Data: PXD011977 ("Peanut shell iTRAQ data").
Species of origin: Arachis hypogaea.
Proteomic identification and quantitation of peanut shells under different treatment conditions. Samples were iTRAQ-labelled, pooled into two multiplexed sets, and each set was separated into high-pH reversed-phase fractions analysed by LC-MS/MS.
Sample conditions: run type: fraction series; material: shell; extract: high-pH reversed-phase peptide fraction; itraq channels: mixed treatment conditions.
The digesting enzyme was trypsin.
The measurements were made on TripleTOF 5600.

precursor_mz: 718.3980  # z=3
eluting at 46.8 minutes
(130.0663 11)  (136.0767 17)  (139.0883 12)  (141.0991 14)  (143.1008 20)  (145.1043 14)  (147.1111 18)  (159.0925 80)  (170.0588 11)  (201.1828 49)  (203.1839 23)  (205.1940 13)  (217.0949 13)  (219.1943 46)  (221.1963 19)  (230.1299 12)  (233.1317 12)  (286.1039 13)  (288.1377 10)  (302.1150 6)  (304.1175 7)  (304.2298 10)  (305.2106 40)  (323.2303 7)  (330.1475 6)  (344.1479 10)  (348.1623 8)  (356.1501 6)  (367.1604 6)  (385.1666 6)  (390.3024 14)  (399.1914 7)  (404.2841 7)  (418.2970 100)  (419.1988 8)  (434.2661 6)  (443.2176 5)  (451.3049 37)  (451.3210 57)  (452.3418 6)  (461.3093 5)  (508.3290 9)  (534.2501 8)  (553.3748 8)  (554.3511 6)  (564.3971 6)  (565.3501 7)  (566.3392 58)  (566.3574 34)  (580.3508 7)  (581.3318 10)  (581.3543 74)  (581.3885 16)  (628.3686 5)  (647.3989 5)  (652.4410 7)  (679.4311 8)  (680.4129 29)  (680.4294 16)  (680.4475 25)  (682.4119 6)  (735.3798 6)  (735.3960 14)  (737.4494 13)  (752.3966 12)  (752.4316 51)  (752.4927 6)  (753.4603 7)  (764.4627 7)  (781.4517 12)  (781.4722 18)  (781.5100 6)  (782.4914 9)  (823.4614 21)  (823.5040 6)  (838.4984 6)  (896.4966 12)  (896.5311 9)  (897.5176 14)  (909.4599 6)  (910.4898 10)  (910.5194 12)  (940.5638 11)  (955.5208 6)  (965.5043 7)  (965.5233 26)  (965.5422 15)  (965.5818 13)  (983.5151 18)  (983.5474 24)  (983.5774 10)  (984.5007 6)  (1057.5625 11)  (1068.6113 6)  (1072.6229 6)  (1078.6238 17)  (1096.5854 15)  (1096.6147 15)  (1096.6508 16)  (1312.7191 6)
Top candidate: (itraq8)-LYVTN(deam)SLFSAWDK(itraq8) 99%
Calculated mass: 2152.1666 Da | Matched intensity: 44% | Backbone bonds with an ion: 12 of 12 | Observed mass: 2152.172 Da | Order taken from the database: none
Peak assignments: 136.0767 (immonium Y) | 159.0925 (immonium W) | 302.1150 (int(WD)) | 305.2106 (intact tag) | 390.3024 (a1) | 418.2970 (b1) | 451.3210 (y1) | 553.3748 (a2) | 566.3392 (y2) | 581.3543 (b2) | 652.4410 (a3) | 680.4294 (b3) | 735.3960 (y3-NH3) | 752.4316 (y3) | 781.4722 (b4) | 823.4614 (y4) | 896.4966 (b5) | 910.4898 (y5) | 965.5233 (b6-H2O) | 983.5474 (b6) | 1057.5625 (y6) | 1078.6238 (b7-H2O) | 1096.6147 (b7) | 1312.7191 (b9-H2O)